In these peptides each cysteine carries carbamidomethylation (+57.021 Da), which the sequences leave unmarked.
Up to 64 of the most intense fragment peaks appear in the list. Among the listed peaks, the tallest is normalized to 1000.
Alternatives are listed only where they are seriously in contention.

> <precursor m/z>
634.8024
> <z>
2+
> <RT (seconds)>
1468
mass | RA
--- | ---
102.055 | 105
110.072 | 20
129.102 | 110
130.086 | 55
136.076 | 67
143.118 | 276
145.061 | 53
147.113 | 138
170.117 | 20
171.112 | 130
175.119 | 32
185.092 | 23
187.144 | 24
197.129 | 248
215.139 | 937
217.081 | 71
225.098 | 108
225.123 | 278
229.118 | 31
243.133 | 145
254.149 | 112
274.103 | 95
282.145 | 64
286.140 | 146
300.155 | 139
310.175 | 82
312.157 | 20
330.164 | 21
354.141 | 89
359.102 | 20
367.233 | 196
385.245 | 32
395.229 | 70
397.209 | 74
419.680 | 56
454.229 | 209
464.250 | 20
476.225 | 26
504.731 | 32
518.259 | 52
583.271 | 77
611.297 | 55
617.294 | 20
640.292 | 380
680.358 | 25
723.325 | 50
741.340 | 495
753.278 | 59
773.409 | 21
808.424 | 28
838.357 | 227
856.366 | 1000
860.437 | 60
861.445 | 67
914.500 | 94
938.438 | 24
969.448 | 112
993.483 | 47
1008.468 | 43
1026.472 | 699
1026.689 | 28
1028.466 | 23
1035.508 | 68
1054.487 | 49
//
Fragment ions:
| m/z | ion |
|---|---|
| 147.113 | y1 +K |
| 310.175 | y2 +Y |
| 397.209 | y3 +S |
| 454.229 | y4 +G |
| 583.271 | y5 +E |
| 640.292 | y6 +G |
| 741.340 | y7 +T |
| 856.366 | y8 +D |
| 969.448 | y9 +L |
| 1026.472 | y10 +G |
| 243.133 | b2 +EL |
| 300.155 | b3 +G |
| 129.102 | y1-18 |
| 130.086 | y1-17 |
| 723.325 | y7-18 |
| 838.357 | y8-18 |
| 419.680 | y8-18^2+ |
| 476.225 | y9-18^2+ |
| 1008.468 | y10-18 |
| 504.731 | y10-18^2+ |
| 225.123 | b2-18 |
| 282.145 | b3-18 |
| 395.229 | b4-18 |
| 611.297 | b6-18 |
| 102.055 | a1 |
| 215.139 | a2 |
| 143.118 | internal LG-28 |
| 145.061 | internal GS |
| 171.112 | internal LG |
| 217.081 | internal DT |
| 229.118 | internal LD |
| 274.103 | internal DTG |
| 286.140 | internal GLD |
| 312.157 | internal LDT-18 |
| 330.164 | internal LDT |
| 136.076 | immonium Y |
Sequence: ELGLDTGEGSYK
Match probability: 99%
Molecular formula: C54H85N13O22 | Matched intensity: 80% | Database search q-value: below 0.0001 | Organism: Nezara viridula | Precursor neutral mass: 1267.590 Da | Order not fixed by the main ion series: E1-L2

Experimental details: Taxonomy: Nezara viridula. The peptides come from proteins digested with trypsin. Mass spectrometer used: Q Exactive Plus.